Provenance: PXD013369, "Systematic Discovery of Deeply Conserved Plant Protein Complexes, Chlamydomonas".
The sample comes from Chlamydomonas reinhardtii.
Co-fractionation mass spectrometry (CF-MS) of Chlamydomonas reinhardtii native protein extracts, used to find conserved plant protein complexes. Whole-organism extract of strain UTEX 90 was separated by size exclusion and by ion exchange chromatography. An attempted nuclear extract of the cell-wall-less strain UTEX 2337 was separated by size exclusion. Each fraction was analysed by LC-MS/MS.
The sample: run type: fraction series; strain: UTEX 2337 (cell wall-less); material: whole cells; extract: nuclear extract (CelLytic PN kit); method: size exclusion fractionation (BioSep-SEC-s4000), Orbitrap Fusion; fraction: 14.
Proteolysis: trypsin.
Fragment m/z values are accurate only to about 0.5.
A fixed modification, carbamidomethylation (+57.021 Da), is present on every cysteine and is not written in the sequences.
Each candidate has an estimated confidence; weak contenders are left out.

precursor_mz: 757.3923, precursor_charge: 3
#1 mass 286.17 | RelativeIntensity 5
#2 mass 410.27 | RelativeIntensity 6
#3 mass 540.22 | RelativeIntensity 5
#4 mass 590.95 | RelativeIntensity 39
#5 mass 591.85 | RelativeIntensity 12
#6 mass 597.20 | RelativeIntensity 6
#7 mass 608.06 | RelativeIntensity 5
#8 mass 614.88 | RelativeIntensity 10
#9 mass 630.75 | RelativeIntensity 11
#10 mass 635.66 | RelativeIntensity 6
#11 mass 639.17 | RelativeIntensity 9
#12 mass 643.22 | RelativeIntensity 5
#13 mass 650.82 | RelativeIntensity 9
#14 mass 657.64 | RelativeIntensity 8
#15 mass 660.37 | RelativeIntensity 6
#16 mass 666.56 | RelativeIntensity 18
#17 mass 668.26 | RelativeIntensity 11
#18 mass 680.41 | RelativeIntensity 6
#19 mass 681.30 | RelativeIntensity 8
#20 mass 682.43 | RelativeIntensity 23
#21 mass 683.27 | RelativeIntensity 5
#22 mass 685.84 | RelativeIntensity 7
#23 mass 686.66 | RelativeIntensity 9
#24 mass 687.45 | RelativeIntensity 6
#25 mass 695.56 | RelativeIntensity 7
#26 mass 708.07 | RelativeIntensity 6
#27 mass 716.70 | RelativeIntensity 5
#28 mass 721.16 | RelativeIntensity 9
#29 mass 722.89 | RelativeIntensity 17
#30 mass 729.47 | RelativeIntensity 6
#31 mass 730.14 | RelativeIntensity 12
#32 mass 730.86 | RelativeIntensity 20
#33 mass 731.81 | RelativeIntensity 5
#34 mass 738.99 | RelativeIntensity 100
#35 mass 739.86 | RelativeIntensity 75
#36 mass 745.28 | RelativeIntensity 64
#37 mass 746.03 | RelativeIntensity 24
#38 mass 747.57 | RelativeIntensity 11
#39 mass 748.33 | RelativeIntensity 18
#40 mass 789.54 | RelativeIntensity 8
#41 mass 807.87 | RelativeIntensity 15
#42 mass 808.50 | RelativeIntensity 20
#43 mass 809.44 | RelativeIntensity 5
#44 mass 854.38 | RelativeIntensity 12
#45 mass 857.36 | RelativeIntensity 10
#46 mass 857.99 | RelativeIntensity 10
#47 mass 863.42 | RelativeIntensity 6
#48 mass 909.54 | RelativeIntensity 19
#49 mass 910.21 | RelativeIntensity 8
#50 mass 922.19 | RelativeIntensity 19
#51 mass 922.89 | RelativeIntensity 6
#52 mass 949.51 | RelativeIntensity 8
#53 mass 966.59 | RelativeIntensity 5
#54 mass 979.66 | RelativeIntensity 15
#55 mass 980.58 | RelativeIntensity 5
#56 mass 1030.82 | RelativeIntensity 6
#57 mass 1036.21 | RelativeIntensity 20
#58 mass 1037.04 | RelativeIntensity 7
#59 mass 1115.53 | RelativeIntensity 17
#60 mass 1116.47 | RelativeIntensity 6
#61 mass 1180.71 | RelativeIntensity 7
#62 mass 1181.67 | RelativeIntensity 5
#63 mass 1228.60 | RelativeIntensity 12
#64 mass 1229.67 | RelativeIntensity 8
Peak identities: y7 (747.57), y9 +SD (949.51), y12 2+ +SSH (630.75), y13 2+ +A (666.56), y14 2+ +L (722.89), y16 2+ +VA (807.87), y17 2+ +V (857.36), y18 2+ +E (922.19), y19 2+ +D (979.66), y20 2+ +L (1036.21), y7-H2O (729.47), b4-H2O (410.27)
Likeliest peptide: QALDEVVALASSHSDATLSSLR
How sure: 90%
Runners-up: none
Mods: none | Theoretical neutral mass: 2269.1550 Da | Precursor error: +0.0 ppm | Intensity explained: 18% | Bonds covered: 10 of 21 | Protein's organism: Chlamydomonas reinhardtii | Neutral mass: 2269.155 Da | Stretches of unproven order: Q1-A2, V7-A8, S11-H13, S14-D15, A16-R22